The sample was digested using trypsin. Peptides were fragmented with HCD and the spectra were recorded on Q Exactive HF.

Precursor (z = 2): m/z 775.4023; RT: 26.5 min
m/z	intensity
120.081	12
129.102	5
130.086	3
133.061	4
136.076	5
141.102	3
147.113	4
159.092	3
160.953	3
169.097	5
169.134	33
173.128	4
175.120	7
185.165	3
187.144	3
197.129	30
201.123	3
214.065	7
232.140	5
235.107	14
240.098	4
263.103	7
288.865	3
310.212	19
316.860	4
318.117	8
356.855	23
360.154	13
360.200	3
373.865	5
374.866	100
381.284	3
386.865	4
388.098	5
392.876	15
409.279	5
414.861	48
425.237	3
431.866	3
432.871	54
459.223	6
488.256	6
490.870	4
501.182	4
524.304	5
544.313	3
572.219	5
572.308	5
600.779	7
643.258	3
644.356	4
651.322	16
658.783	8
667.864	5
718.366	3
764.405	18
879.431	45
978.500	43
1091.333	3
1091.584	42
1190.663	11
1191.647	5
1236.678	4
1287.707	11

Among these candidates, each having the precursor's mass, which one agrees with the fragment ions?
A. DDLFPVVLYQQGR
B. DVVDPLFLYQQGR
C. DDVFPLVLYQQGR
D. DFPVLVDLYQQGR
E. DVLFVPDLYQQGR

The answer is D. Matched b and y fragment ions: 6 for A, 6 for B, 6 for C, 16 for D and 7 for E.

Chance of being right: 99%
Peak identities: y7 879.431, y8 978.500, y9 1091.584, int(PVL) 310.212, y6 764.405, y5 651.322, a2 235.107, b3 360.154, immonium F 120.081, y10 1190.663, y11 1287.707, y1 175.120, b2 263.103, y4 488.256, b4 459.223, immonium Y 136.076, int(PVLVD) 524.304, y2 232.140, int(PVLV) 409.279, b5 572.308, y11²⁺ 644.356, y3 360.200, a5 544.313